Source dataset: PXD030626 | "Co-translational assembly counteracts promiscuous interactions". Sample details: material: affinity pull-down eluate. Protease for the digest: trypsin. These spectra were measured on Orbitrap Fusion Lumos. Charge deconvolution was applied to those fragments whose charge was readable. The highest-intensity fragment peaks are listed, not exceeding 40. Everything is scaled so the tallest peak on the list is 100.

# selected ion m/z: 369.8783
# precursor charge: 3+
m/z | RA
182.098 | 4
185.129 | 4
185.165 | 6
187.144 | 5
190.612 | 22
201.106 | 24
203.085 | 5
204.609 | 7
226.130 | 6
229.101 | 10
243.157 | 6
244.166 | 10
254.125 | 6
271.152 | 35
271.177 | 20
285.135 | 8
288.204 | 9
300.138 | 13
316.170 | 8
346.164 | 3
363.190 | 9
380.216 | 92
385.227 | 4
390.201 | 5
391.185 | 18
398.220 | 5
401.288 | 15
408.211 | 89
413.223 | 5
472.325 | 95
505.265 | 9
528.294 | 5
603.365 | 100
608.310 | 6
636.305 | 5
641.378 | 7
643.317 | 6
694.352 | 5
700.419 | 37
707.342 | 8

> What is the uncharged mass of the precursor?
Mass (neutral) 1106.613 Da, computed as (m/z − 1.00728) × 3.

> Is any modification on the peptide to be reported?
Nope.

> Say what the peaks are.
y2 +IR 288.204
y3 +I 401.288
y4 +A 472.325
y5 +M 603.365
y6 +P 700.419
b2 +RN 271.152
b3 +H 408.211
b3²⁺ 204.609
b4 +P 505.265
b5 +M 636.305
b6 +A 707.342
y2-NH3 271.177
b2-NH3 254.125
b3-H2O 390.201
b3-NH3 391.185
a2 243.157
a3 380.216
a5 608.310
int AI 185.129
int PM-CO 201.106
int MA 203.085
int PM 229.101
int PMA 300.138
int MAI 316.170
int PMAI 413.223

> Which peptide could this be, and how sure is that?
RNHPMAIIR [0.99]

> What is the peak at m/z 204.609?
The ion b3²⁺ gives the peak at m/z 204.609; it corresponds to the first 3 residues (RNH), charge 2+.

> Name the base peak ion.
The m/z 603.365 peak is y5, meaning the last 5 residues (MAIIR), charge 1+.

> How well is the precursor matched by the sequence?
Since the calculated m/z is 369.8783, the error works out to 0.0 ppm.